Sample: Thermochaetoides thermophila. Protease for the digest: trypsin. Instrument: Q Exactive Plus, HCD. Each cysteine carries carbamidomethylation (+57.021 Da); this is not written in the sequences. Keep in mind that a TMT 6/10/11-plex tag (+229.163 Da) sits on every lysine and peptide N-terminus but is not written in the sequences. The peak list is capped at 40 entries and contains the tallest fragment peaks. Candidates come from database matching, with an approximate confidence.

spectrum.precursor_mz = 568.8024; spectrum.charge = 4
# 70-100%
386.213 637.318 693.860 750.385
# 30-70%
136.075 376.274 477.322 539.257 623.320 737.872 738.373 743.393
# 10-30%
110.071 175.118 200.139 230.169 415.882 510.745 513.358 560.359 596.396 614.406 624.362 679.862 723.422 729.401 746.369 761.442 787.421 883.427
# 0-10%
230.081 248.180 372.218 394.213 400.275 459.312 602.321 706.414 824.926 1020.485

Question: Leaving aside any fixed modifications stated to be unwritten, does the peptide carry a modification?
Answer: Yes, the peptide carries oxidation on M15.

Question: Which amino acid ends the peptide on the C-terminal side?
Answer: K, that is, lysine.

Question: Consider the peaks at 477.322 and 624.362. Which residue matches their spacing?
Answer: They sit 147.040 apart, and that matches methionine (M) with oxidation (residue mass 147.035).

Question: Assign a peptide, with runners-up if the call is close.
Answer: EAMGGAHHGPVLVYM(ox)TK, very strong

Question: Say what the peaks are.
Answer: 110.071 [imm H]; 136.075 [imm Y]; 230.169 [whole tag]; 376.274 [y1]; 394.213 [y4(2+)]; 459.312 [y2-H2O]; 477.322 [y2]; 510.745 [b8(2+)]; 539.257 [b9(2+)]; 560.359 [y3-CH4SO]; 624.362 [y3]; 637.318 [b11(2+)]; 693.860 [b12(2+)]; 723.422 [y4-CH4SO]; 743.393 [b13(2+)]; 746.369 [b6]; 787.421 [y4]; 824.926 [b14(2+)]; 883.427 [b7]; 1020.485 [b8]

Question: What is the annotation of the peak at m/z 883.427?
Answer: The ion observed at m/z 883.427 is b7. It represents the first 7 residues (EAMGGAH), charge 1+.

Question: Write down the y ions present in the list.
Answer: y1, y2, y3 and y4.

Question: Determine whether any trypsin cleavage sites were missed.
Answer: Missed cleavages: none.

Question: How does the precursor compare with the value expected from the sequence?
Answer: Taking 568.8050 as the calculated m/z, the error equals -4.6 ppm.